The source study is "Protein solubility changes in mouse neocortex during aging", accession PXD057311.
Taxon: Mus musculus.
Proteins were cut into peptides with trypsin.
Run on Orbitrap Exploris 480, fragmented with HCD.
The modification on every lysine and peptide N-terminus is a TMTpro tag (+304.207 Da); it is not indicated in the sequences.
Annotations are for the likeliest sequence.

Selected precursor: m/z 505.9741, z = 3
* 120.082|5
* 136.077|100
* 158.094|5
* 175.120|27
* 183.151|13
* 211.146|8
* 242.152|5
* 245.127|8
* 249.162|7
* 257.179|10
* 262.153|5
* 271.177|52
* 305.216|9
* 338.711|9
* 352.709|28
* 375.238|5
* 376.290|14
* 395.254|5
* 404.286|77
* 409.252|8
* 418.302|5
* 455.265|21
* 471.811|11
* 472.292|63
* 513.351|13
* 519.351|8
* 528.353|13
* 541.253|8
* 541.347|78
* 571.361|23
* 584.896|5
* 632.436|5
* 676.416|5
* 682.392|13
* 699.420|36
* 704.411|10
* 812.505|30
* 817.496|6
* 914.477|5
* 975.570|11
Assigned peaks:
Y immonium	136.077
y_1-NH3	158.094
y_1	175.120
int. PL-CO	183.151
int. PL	211.146
int. LQ	242.152
y_2-NH3	245.127
y_2	262.153
b_2 2+	271.177
tag ion	305.216
b_3 2+	352.709
y_3	375.238
a_1	376.290
b_1	404.286
b_4 2+	409.252
y_4-NH3	455.265
y_4	472.292
a_2	513.351
b_2	541.347
y_5	571.361
a_3	676.416
y_6-NH3	682.392
y_6	699.420
b_3	704.411
y_7	812.505
b_4	817.496
y_8	975.570
Suggested sequence: VHYLQVPLSR (99%)
Modifications: only the fixed ones | Molecular formula: C64[13C]7H115N17[15N]2O17 | Monoisotopic mass: 1514.8894 Da | Species: Mus musculus | Measured neutral mass: 1514.900 Da